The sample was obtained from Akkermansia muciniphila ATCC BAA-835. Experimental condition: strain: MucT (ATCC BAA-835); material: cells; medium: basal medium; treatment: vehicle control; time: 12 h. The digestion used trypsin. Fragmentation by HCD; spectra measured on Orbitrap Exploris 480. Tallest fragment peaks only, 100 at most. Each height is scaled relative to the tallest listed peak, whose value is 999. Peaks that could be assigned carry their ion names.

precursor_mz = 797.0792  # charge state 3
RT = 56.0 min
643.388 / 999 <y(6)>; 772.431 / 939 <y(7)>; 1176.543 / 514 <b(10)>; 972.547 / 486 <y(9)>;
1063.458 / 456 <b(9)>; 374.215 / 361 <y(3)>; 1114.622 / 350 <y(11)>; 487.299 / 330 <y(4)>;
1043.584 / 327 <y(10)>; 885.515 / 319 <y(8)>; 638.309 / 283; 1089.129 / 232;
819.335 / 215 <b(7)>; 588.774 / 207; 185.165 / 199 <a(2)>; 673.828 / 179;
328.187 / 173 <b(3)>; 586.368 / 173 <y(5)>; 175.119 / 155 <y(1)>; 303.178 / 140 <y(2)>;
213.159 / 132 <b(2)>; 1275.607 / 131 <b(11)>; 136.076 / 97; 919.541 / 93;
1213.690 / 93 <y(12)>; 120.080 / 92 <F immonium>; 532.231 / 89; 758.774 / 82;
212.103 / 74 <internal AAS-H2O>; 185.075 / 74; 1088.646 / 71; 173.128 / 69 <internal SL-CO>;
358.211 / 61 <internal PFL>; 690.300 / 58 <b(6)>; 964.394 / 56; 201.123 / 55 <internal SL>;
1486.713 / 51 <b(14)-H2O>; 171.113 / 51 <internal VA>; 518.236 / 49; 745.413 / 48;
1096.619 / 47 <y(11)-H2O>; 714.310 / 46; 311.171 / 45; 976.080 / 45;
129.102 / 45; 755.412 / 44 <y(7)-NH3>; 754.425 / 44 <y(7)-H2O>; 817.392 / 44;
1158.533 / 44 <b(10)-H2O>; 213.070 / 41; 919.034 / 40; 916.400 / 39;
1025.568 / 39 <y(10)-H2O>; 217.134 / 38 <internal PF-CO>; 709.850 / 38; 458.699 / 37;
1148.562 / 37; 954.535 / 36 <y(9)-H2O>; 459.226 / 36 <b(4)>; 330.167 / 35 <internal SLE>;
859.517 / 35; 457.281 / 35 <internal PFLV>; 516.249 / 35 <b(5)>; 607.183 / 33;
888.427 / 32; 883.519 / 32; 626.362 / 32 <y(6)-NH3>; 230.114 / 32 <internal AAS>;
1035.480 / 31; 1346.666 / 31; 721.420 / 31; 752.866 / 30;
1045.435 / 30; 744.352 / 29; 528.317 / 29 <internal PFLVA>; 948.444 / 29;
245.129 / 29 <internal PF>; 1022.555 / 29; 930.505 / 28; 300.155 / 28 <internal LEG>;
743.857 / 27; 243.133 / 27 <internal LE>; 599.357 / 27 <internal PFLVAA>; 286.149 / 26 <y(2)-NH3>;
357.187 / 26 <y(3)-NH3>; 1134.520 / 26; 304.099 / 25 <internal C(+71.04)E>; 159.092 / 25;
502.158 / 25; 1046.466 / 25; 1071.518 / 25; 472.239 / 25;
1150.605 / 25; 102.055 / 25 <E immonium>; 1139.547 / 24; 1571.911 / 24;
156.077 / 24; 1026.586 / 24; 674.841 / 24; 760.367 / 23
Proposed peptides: {"LVDMGC(+71.04)EPFLVAASLEGVLAQR": "90%"}
Modified residues: propionamide on C6 | Formula: C105H173N27O32S2 | Monoisotopic mass: 2388.2181 Da | Error: -1.0 ppm | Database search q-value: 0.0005 | From protein: Type II secretion system protein E (Amuc_1585, B2ULL8) | Location: 419-440 | Measured neutral mass: 2388.216 Da | Order taken from the database: L1-V2, P8-F9